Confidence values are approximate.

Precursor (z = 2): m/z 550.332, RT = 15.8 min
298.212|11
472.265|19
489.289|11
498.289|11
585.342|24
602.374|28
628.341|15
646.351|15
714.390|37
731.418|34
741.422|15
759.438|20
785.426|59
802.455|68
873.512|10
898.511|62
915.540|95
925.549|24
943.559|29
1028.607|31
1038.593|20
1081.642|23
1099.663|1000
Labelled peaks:
489.289 → y4+
602.374 → y5+
731.418 → y6+
802.455 → y7+
915.540 → y8+
298.212 → b3+
498.289 → b5+
925.549 → b9+
472.265 → y4-NH3+
585.342 → y5-NH3+
714.390 → y6-NH3+
785.426 → y7-NH3+
898.511 → y8-NH3+
1099.663 → prec+
Match: AILAELTGRR [99%]
Formula: C47H86N16O14
Explained intensity: 89%
Bond coverage: 6 of 9
Protein match: Pyruvate dehydrogenase E1 component subunit alpha, somatic form, mitochondrial (Pdha1, P35486)
Stretches of unproven order: A1-I2, T7-R9

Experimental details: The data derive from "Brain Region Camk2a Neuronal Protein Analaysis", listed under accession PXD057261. Sample from Mus musculus. Recorded for this sample: extract: BONCAT-labelled protein enrichment (DBCO beads). Enzyme: trypsin. Acquisition instrument: timsTOF Pro.